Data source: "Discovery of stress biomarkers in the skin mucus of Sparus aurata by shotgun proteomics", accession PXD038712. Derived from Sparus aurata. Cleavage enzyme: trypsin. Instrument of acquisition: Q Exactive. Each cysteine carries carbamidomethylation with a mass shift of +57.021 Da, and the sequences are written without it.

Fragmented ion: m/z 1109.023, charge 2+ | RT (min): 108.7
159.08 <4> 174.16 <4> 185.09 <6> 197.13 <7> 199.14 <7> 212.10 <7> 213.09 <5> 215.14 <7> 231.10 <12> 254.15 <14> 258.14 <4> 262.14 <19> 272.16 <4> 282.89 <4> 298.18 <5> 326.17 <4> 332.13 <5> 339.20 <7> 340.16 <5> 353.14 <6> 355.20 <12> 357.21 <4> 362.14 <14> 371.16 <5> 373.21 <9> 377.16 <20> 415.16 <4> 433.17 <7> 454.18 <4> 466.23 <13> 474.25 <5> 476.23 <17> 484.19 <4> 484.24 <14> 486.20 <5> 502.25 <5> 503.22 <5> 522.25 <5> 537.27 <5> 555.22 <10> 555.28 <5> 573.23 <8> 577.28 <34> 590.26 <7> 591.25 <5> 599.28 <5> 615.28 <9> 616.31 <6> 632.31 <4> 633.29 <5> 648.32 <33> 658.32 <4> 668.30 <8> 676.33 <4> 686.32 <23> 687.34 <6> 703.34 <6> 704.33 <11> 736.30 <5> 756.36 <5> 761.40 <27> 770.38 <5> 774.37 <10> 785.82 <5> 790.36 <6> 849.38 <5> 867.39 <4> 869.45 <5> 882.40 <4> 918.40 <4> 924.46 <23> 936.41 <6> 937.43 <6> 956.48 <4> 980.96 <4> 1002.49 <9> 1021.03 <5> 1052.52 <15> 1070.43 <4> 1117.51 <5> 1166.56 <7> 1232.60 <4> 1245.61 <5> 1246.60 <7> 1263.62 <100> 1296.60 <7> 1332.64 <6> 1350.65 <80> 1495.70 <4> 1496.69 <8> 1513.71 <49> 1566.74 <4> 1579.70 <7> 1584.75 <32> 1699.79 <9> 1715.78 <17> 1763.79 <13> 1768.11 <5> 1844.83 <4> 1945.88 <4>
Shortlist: {"GTITEMAYSPNGAYLATVDDK": "99%"}
Mods: none | Chemical formula: C96H149N23O35S | Calculated mass: 2216.0307 Da | From protein: WD repeat domain 1 (WDR1, A0A671UEA4) | Residues: 486-506 | Species: Sparus aurata | Observed mass: 2216.031 Da | Order taken from the database: G1-T2, G12-A13, D20-K21
Assigned peaks:
mz,ion
159.08,b2
185.09,internal SP
197.13,internal TI-H2O
212.10,internal PN
213.09,internal TE-H2O
215.14,internal TI
231.10,internal TE
254.15,b3-H2O
262.14,y2
272.16,b3
332.13,internal EMA
340.16,internal PNGA
355.20,b4-H2O
362.14,internal TEM
373.21,b4
377.16,y3
433.17,internal TEMA
474.25,a5
476.23,y4
484.24,b5-H2O
502.25,b5
503.22,internal PNGAY
577.28,y5
615.28,b6-H2O
616.31,internal PNGAYL
632.31,y12(2+)
633.29,b6
648.32,y6
676.33,a7
686.32,b7-H2O
704.33,b7
761.40,y7
849.38,b8-H2O
867.39,b8
924.46,y8
936.41,b9-H2O
1052.52,y10
1166.56,y11
1245.61,y12-H2O
1246.60,y12-H2O+i
1263.62,y12
1332.64,y13-H2O
1350.65,y13
1495.70,y14-H2O
1496.69,y14-NH3
1513.71,y14
1566.74,y15-H2O
1584.75,y15
1715.78,y16
1844.83,y17
1945.88,y18